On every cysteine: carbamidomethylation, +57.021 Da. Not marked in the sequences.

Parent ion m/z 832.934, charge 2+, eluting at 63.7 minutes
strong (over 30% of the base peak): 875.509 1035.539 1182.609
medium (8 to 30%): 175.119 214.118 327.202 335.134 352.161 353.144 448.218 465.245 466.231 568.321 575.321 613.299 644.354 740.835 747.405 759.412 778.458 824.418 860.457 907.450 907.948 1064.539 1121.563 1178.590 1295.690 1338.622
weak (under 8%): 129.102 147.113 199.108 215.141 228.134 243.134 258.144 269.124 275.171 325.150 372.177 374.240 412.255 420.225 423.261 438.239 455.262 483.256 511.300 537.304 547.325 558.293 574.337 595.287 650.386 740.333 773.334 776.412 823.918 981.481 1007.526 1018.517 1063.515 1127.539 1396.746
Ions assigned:
y1 +K	147.11
y2 +Q	275.17
y3 +V	374.24
y4 +H	511.30
y5 +G	568.32
y7 +PI	778.46
y8 +P	875.51
y9 +C	1035.54
y10 +F	1182.61
y11 +L	1295.69
y12 +T	1396.75
y13++ +P	747.41
b3 +NGP	269.12
b5 +TL	483.26
y1-H2O	129.10
y2-NH3	258.14
y9-NH3	1018.52
b4-H2O	352.16
b4-NH3	353.14
b5-H2O	465.25
b5-NH3	466.23
b6-NH3	613.30
b7-NH3	773.33
a5	455.26
precursor-NH3++	824.42
internal-PT	199.11
internal-TL	215.14
internal-VQ	228.13
Suggested sequence: NGPTLFCPPIGHVQK
Confidence: 99%
Elemental formula: C75H117N21O20S
Theoretical neutral mass: 1663.8504 Da
Explained intensity: 52%
Backbone bonds with an ion: 12 of 14
Stretches of unproven order: N1-G2, P9-I10

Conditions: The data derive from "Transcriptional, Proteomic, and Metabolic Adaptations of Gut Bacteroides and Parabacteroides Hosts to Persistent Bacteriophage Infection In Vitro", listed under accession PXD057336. Digestion was done with trypsin. The spectra come from Orbitrap Exploris 480, and fragmentation was by HCD.